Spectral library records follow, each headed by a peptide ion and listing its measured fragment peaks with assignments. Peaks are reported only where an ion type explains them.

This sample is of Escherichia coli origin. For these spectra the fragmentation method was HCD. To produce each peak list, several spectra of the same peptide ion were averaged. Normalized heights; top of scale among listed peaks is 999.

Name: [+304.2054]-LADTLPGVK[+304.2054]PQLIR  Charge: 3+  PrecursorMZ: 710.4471
175.120 → 633 = y1
305.212 → 514 = cleaved tag
390.302 → 158 = a1
418.298 → 999 = b1
489.336 → 172 = b2
604.364 → 416 = b3
626.407 → 507 = y5
656.430 → 510 = y9 2+
705.413 → 261 = b4
818.498 → 217 = b5
913.073 → 211 = b12-NH3 2+
1311.853 → 541 = y9
Chance of being right: 99%

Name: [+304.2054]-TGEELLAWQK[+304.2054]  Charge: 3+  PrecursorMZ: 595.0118
101.072 → 95 = Q immonium
102.056 → 124 = E immonium
159.092 → 999 = W immonium
305.211 → 174 = cleaved tag
406.259 → 77 = b1
451.317 → 639 = y1
561.362 → 73 = y2-H2O
562.350 → 307 = y2-NH3
579.377 → 216 = y2
592.325 → 158 = b3
693.372 → 92 = a4
721.367 → 735 = b4
765.457 → 170 = y3
834.451 → 589 = b5
947.537 → 234 = b6
1018.573 → 206 = b7
Chance of being right: 99%

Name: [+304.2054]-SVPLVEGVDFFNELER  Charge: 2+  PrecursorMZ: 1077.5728
175.120 → 305 = y1
183.150 → 143 = internal PL-CO
211.145 → 123 = internal PL
305.210 → 159 = cleaved tag
392.243 → 999 = b1
417.247 → 87 = y3
463.318 → 303 = a2
473.302 → 310 = b2-H2O
491.313 → 540 = b2
701.450 → 94 = b4
954.473 → 369 = y7
1225.594 → 176 = y10
1354.629 → 102 = y11
1453.701 → 84 = y12
1663.846 → 751 = y14
Chance of being right: 99%